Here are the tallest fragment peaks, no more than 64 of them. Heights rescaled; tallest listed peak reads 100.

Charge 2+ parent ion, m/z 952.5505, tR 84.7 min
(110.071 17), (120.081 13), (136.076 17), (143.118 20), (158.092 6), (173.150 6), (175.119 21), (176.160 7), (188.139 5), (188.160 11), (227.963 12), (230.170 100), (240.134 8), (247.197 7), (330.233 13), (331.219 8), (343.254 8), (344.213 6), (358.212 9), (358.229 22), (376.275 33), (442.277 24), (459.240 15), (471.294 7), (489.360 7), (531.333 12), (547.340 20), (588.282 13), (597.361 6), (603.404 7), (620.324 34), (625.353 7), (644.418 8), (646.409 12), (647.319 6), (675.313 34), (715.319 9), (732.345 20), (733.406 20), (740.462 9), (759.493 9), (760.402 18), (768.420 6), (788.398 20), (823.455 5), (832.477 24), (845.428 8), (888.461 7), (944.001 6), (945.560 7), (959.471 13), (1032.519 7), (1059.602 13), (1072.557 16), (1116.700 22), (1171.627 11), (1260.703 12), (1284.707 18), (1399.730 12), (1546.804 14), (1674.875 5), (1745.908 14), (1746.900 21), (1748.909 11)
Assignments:
376.275	y1 +K[TMT6plex]
547.340	y3 +GN
646.409	y4 +V
759.493	y5 +L
1116.700	y8 +PFL
344.213	b1 +[TMT6plex]-N
459.240	b2 +D
588.282	b3 +E
675.313	b4 +S
788.398	b5 +I
1032.519	b7 +PF
647.319	a4
760.402	a5
358.212	int(IPF)
471.294	int(IPFL)
120.081	immonium F
230.170	whole tag
First choice: [TMT6plex]-NDESIPFLLVGNK[TMT6plex]
Est. probability: 99%
Elemental formula: C81[13C]8H144N18[15N]2O25
Precursor error: +2.3 ppm
Matched intensity: 37%
Bonds covered: 10 of 12
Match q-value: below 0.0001
Protein: Ras-related protein Ral-a (Rala, P48555)
Position in protein: 113-125
Protein's organism: Drosophila melanogaster
Observed mass: 1903.086 Da
Stretches of unproven order: P6-F7, G11-N12

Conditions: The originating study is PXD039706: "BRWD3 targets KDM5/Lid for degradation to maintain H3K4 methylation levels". Material from Drosophila melanogaster was analysed. Sample conditions: material: embryos; time: 18-24 h after egg laying; extract: anti-HA immunoprecipitation; mixed conditions: BRWD3-HA IP and Oregon-R control IP, 3 replicates each. Proteolysis: trypsin. How were the spectra acquired? On Orbitrap Fusion, using HCD.